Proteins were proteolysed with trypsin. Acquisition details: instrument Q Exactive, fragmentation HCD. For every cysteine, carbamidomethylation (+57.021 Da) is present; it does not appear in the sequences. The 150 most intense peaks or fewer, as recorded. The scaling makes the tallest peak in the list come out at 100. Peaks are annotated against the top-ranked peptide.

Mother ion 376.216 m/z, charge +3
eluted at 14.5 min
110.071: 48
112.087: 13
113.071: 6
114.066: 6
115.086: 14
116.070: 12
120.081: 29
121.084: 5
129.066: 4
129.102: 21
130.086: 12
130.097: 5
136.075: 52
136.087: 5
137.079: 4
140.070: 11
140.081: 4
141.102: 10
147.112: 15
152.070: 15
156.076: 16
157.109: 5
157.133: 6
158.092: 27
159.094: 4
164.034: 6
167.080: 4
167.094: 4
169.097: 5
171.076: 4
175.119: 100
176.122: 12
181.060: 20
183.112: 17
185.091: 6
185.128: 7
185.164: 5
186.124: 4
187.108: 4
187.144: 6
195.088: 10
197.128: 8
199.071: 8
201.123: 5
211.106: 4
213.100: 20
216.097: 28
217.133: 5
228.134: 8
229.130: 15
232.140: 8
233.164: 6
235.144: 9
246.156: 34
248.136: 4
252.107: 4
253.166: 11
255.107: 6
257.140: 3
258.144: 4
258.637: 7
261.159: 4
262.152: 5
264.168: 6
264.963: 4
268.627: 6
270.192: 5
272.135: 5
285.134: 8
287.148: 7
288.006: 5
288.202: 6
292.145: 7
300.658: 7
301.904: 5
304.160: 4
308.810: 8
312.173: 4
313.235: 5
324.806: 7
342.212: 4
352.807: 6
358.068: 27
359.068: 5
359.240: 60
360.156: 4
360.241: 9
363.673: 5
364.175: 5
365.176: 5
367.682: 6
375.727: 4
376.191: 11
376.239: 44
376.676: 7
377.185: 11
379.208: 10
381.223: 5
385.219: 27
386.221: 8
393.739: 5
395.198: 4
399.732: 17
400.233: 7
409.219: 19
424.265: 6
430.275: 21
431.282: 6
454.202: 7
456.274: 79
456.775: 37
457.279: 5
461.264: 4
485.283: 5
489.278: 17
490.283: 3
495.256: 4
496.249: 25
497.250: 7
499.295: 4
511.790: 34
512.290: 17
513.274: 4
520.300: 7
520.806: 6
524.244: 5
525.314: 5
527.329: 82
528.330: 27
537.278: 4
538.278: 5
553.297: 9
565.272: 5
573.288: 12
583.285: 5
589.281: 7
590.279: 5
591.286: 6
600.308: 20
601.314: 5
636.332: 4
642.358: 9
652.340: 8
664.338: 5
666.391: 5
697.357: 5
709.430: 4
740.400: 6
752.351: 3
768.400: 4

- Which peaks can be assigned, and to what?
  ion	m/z
Imm-R-NH3	112.087
PA-CO internal	141.102
y1-H2O	157.109
AL-CO internal	157.133
y1-NH3	158.092
y1-NH3 13C	159.094
PA internal	169.097
y1	175.119
y1 13C	176.122
AL internal	185.128
b2-NH3	199.071
b2	216.097
y2-NH3	229.130
y2	246.156
y5(2+)	264.168
IR internal	270.192
RD internal	272.135
b5-NH3(2+)	292.145
b5(2+)	300.658
y3-NH3	342.212
y3	359.240
y3 13C	360.241
IRD internal	385.219
IRD internal 13C	386.221
y7(2+)	399.732
y7(2+) 13C	400.233
y4	430.275
y4 13C	431.282
y8(2+)	456.274
y8(2+) 13C	456.775
y8(2+) 13C2	457.279
b4	485.283
y9-NH3(2+)	511.790
y9-NH3(2+) 13C	512.290
QIRD internal	513.274
y9(2+)	520.300
y9(2+) 13C	520.806
y5	527.329
y5 13C	528.330
b5-NH3	583.285
b5	600.308
b5 13C	601.314
y6	642.358
b6	697.357
a7	740.400
b7	768.400

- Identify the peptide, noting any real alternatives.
  SQIRDPALAR
How sure: 99%